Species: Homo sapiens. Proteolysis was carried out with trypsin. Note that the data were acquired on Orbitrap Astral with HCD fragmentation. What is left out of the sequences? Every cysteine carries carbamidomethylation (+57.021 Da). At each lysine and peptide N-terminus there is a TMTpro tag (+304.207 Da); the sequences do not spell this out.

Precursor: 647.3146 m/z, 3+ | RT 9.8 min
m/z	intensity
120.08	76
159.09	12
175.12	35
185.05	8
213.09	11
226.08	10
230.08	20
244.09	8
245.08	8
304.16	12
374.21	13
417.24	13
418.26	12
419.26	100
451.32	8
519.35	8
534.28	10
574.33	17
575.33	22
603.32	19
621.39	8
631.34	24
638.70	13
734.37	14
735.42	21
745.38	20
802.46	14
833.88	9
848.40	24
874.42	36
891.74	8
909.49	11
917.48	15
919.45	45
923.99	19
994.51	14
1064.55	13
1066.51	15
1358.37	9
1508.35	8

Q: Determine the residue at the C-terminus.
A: It is arginine (R).

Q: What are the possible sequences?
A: NPDNEFANMWIER 0.99

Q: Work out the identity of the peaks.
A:
175.12	y1
304.16	y2
417.24	y3
603.32	y4
734.37	y5
848.40	y6
919.45	y7
1066.51	y8
419.26	b1
631.34	b3
745.38	b4
874.42	b5
213.09	PD internal
226.08	NE-H2O internal
230.08	DN internal
244.09	NE internal
120.08	immonium F
159.09	immonium W

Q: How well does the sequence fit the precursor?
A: Expected m/z 647.3146; deviation 0.0 ppm.

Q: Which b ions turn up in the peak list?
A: b1, b3, b4 and b5.

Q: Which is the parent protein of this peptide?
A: Dedicator of cytokinesis protein 1 (DOCK1, Q14185), residues 1449 to 1461.